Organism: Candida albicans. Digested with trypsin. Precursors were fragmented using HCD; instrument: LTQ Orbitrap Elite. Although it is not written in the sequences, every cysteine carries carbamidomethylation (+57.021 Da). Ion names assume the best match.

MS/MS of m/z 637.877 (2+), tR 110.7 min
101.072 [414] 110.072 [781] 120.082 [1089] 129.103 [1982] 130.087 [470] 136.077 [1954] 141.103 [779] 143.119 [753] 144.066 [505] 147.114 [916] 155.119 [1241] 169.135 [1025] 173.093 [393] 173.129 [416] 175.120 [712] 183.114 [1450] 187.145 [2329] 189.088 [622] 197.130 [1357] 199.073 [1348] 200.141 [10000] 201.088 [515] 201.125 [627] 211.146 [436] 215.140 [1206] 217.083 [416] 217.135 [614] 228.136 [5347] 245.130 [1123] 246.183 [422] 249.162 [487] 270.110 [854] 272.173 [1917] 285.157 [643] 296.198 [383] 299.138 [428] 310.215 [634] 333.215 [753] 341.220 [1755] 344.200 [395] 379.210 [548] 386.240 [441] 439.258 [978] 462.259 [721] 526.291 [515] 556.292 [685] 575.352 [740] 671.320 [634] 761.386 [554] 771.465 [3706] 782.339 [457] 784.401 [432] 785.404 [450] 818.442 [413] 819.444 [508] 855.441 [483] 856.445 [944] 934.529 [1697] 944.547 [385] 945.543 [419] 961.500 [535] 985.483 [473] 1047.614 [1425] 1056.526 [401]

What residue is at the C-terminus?
Residue: lysine (K).

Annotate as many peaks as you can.
y1 +K	147.114
y2 +V	246.183
y3 +S	333.215
y4 +E	462.259
y7 +PVL	771.465
y7(2+)	386.240
y8 +Y	934.529
y9 +L	1047.614
b2 +NI	228.136
b3 +L	341.220
y1-H2O	129.103
y1-NH3	130.087
a2	200.141
int PV-CO	169.135
int PV	197.130
int PVL	310.215
int PVLE	439.258
int PVLES	526.291
immonium Y	136.077

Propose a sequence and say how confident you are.
#1 NILYPVLESVK (0.99)
Looks chimeric with: DTAEAIDFFSR, 2+, precursor 636.30. Ions: y1 175.120, b2 217.083, y4 556.292, y5 671.320, y6 784.401, y7 855.441